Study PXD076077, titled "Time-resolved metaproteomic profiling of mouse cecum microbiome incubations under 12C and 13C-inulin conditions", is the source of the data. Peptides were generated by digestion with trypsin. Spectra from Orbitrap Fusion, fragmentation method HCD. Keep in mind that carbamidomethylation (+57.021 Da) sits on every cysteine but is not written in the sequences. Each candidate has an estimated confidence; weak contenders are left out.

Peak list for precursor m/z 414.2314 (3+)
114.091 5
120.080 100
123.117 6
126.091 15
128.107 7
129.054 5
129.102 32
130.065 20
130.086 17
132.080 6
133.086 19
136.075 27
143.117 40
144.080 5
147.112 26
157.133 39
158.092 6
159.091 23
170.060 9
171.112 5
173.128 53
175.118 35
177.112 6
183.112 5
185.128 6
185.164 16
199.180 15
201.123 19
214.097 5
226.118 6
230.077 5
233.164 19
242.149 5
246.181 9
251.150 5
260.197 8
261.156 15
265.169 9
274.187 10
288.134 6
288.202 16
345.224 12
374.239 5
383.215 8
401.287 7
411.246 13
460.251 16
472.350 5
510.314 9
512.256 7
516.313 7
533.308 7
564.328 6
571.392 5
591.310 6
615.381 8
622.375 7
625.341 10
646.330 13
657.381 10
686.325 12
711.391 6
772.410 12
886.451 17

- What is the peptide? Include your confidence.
  - AIGINDFVHVR (near certain)

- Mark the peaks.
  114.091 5 ?
120.080 100 imm F
123.117 6 ?
126.091 15 ?
128.107 7 ?
129.054 5 ?
129.102 32 ?
130.065 20 ?
130.086 17 ?
132.080 6 ?
133.086 19 ?
136.075 27 ?
143.117 40 ?
144.080 5 ?
147.112 26 ?
157.133 39 a(2)
158.092 6 y(1)-NH3
159.091 23 ?
170.060 9 ?
171.112 5 ?
173.128 53 ?
175.118 35 y(1)
177.112 6 ?
183.112 5 ?
185.128 6 b(2)
185.164 16 ?
199.180 15 ?
201.123 19 ?
214.097 5 ?
226.118 6 ?
230.077 5 ?
233.164 19 ?
242.149 5 b(3)
246.181 9 ?
251.150 5 ?
260.197 8 ?
261.156 15 ?
265.169 9 ?
274.187 10 y(2)
288.134 6 ?
288.202 16 ?
345.224 12 ?
374.239 5 ?
383.215 8 ?
401.287 7 ?
411.246 13 y(3)
460.251 16 ?
472.350 5 ?
510.314 9 y(4)
512.256 7 ?
516.313 7 ?
533.308 7 ?
564.328 6 ?
571.392 5 ?
591.310 6 ?
615.381 8 ?
622.375 7 ?
625.341 10 ?
646.330 13 ?
657.381 10 y(5)
686.325 12 ?
711.391 6 ?
772.410 12 y(6)
886.451 17 y(7)

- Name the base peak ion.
  Ion imm F is the peak at m/z 120.080: the immonium ion of phenylalanine.

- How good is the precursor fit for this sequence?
  The m/z should be 414.2314 in theory, so the error is 0.0 ppm.